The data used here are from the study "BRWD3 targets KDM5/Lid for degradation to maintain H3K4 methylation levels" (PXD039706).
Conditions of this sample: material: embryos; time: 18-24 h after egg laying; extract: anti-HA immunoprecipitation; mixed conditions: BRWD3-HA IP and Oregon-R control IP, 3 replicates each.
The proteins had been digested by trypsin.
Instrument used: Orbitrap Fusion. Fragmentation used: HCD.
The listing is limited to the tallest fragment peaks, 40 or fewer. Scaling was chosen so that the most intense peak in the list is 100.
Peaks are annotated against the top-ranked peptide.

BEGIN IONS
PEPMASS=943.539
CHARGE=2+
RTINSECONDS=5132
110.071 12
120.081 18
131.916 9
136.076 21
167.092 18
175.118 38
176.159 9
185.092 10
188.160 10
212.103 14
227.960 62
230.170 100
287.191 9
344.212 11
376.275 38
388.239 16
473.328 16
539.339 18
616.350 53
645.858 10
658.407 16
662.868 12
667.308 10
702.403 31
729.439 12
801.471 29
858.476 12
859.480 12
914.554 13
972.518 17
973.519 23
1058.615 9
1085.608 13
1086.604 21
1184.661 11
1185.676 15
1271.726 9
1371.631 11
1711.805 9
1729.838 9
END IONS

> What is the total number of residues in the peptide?
12 residues.

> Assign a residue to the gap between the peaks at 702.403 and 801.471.
The two peaks differ by 99.068; this matches valine (V), residue mass 99.068.

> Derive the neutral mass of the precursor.
Mass (neutral) 1885.063 Da, computed as (m/z − 1.00728) × 2.

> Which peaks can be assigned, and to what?
136.076 (Y immonium), 230.170 (whole tag), 376.275 (y1+), 388.239 (b2+), 473.328 (a3+), 539.339 (y2+), 616.350 (b4+), 702.403 (y3+), 729.439 (b5+), 801.471 (y4+), 858.476 (b6+), 859.480 (b6+ 13C), 914.554 (y5+), 972.518 (b7+), 1085.608 (b8+), 1184.661 (b9+)

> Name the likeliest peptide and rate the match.
[TMT6plex]-TGIDLENIVYYK[TMT6plex]
P(correct): 98%

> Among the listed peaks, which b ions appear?
b2, b4, b5, b6, b7, b8 and b9.

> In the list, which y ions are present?
y1, y2, y3, y4 and y5.

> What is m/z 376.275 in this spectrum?
m/z 376.275 is labelled y1+, which refers to the last residue (K), charge 1+.